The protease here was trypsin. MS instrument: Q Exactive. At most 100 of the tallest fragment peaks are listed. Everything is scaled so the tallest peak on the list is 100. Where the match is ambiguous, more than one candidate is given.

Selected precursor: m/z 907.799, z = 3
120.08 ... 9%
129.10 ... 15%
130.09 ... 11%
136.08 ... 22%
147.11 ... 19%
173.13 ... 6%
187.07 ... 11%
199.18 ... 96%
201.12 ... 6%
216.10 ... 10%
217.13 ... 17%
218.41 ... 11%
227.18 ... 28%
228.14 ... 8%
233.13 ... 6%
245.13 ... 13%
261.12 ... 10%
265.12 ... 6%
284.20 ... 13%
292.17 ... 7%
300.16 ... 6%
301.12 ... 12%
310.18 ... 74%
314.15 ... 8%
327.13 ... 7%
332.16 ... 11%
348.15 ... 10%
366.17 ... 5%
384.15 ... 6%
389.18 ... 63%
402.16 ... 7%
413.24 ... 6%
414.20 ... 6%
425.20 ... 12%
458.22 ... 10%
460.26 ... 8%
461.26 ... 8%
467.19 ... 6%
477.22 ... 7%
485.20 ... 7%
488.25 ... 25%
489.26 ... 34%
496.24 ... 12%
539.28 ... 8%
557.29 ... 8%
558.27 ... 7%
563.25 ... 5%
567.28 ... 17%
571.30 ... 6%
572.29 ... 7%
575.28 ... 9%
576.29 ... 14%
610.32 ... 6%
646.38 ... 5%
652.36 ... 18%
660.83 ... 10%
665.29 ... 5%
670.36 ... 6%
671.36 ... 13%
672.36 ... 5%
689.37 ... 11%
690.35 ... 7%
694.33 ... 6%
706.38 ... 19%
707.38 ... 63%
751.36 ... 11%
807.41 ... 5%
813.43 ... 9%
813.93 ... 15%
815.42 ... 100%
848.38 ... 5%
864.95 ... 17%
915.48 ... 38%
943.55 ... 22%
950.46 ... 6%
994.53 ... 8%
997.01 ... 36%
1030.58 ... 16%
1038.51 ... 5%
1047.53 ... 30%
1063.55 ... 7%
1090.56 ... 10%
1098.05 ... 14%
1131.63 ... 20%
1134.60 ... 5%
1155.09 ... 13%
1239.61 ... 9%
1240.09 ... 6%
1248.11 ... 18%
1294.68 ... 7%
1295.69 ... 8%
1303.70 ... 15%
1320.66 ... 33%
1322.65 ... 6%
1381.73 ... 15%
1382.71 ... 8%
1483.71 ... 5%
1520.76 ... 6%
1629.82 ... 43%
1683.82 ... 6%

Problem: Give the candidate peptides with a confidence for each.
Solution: LIGENTTYTVPNDGRPLEAIAADYK - 0.99

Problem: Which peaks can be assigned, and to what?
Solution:
129.10,y1-H2O+
130.09,y1-NH3+
136.08,immonium Y
147.11,y1+
173.13,internal TV-CO
187.07,internal GE
199.18,a2+
201.12,internal TV
216.10,internal NT
227.18,b2+
265.12,internal TY
284.20,b3+
292.17,y2-H2O+
300.16,internal IGE
301.12,internal GEN
310.18,y2+
327.13,internal PND
348.15,internal TTY-H2O
366.17,internal TTY
384.15,internal PNDG
402.16,internal GENT
413.24,b4+
414.20,internal IGEN
425.20,y3+
496.24,y4+
567.28,y5+
610.32,b6-H2O+
652.36,y12++
815.42,y15++
864.95,y16++
915.48,y17++
997.01,y18++
1047.53,y19++
1098.05,y20++
1248.11,y23++
1303.70,y12+
1629.82,y15+
Looks chimeric with: TSPFSYTSPTVSVEALK, charge 2, m/z 907.47; its peaks: y6+ 646.38, y9+ 943.55, y10+ 1030.58, y11+ 1131.63, b14+ 1483.71